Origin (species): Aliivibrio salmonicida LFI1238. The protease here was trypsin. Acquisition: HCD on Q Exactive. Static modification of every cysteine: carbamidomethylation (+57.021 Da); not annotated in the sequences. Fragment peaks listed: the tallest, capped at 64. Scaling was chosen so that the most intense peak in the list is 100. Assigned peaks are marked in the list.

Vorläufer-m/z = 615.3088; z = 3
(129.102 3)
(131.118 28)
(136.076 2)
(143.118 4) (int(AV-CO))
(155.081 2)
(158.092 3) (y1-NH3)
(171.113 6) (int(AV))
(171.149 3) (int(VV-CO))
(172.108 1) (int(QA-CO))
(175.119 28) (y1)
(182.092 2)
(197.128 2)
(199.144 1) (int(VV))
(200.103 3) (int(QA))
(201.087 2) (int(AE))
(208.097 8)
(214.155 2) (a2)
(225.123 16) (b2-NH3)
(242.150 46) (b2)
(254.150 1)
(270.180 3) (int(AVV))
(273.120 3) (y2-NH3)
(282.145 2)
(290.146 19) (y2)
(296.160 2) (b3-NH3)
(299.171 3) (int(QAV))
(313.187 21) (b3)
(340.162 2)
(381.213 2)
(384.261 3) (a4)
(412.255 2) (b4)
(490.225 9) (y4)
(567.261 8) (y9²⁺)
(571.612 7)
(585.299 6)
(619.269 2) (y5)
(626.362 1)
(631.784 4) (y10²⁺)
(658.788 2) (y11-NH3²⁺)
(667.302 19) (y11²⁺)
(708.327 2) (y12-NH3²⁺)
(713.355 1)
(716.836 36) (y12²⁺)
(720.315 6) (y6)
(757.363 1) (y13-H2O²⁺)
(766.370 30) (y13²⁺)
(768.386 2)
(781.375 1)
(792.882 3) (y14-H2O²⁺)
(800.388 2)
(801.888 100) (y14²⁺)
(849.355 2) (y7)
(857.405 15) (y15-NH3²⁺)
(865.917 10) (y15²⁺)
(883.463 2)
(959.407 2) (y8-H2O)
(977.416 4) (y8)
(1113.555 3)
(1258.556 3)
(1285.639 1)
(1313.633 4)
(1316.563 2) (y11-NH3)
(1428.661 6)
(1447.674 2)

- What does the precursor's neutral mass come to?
  1842.905 Da = 3 × (m/z − 1.00728).

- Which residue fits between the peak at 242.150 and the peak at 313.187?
  Measured gap 71.037 versus residue mass 71.037: a match to alanine (A).

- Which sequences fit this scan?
  - LQAVVAERQETEAEDR - 99%

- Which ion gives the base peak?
  Peak m/z 801.888 -> y14²⁺: the last 14 residues (AVVAERQETEAEDR), charge 2+.

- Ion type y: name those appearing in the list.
  y1, y2, y4, y5, y6, y7, y8, y9, y10, y11, y12, y13, y14 and y15.